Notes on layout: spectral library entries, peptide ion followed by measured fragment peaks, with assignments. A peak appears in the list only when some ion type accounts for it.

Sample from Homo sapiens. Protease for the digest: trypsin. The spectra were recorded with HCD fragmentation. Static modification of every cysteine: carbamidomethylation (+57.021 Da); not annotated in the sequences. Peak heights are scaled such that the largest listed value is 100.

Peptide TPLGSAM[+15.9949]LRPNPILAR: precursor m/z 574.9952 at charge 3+
171.113|31[a(2)] 175.119|7[y(1)] 183.150|18[internal PL-CO] 185.128|3[internal LA] 199.108|24[b(2)] 199.181|12[internal IL-CO]
211.144|10[internal PL] 227.176|4[internal IL] 268.166|4[internal PLG] 294.182|4[b(3)-H2O] 312.192|9[b(3)] 369.214|5[b(4)]
541.312|38[y(15)+++] 553.662|5[p-CH4SO+++] 568.992|7[p-H2O+++] 598.851|4[y(10)++] 634.369|10[y(11)++] 645.886|8[y(12)-CH4SO++]
674.397|45[y(13)-CH4SO++] 677.885|13[y(12)++] 706.396|100[y(13)++] 730.939|36[y(14)-CH4SO++] 762.938|62[y(14)++] 779.465|6[y(15)-CH4SO++]
780.472|9[y(7)] 811.464|10[y(15)++]
Chance of being right: 99%

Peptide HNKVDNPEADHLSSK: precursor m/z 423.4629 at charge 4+
110.073|100[H immonium] 129.104|38[y(1)-H2O] 130.088|24[y(1)-NH3] 147.114|28[y(1)] 199.110|21[internal PE-CO] 216.136|5[y(2)-H2O]
227.105|19[internal PE] 231.137|18[b(4)-H2O++] 234.147|21[y(2)] 240.142|4[b(4)++] 252.111|30[b(2)] 286.166|23[y(5)++]
297.656|33[b(5)++] 321.180|47[y(3)] 324.131|9[internal ADH] 328.501|25[y(9)+++] 346.163|16[b(6)-NH3++] 354.679|5[b(6)++]
379.198|15[y(7)++] 380.209|14[b(3)] 413.171|13[internal PEAD] 418.963|19[p-H2O++++] 419.210|24[p-NH3++++] 419.862|20[b(11)+++]
434.264|28[y(4)] 434.715|13[y(8)-H2O++] 443.722|8[y(8)++] 459.218|11[b(8)-NH3++] 461.264|11[b(4)-H2O] 467.727|10[b(8)++]
479.279|11[b(4)] 483.242|12[y(9)-H2O++] 486.569|8[b(13)+++] 492.248|89[y(9)++] 550.228|14[internal PEADH] 560.761|33[b(10)++]
571.325|16[y(5)] 576.293|13[b(5)-H2O] 594.305|48[b(5)] 629.289|20[b(11)++] 686.356|10[y(6)] 691.323|17[b(6)-NH3]
708.347|16[b(6)] 757.393|27[y(7)] 868.425|8[y(8)-H2O] 886.433|18[y(8)]
Chance of being right: 99%